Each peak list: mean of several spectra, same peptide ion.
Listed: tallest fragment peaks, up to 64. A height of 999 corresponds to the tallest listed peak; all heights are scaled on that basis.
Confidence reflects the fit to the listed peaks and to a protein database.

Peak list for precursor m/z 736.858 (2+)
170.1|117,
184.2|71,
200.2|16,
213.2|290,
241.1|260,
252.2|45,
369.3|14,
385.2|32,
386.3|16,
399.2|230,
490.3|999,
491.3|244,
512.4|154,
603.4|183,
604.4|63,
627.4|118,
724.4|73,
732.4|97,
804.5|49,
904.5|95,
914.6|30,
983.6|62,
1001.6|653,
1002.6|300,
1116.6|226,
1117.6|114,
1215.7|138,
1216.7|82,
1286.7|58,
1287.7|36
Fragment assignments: [(241.1, "b2-NH3"), (490.3, "y4"), (491.3, "y4 M+1"), (603.4, "y5"), (604.4, "y5 M+1"), (724.4, "b7-NH3"), (732.4, "y6"), (904.5, "y8"), (1001.6, "y9"), (1002.6, "y9 M+1"), (1116.6, "y10"), (1117.6, "y10 M+1"), (1215.7, "y11"), (1216.7, "y11 M+1"), (1286.7, "y12"), (1287.7, "y12 M+1")]
Peptide: WAVDPTAEIPDMK (99%)
Modifications: none; Formula: C66H101N15O21S; Bond coverage: 8 of 12

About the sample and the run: Sampled organism(s): Zea mays. Ion dissociation was performed by HCD. MS2 resolution: low (0.5 m/z tolerance).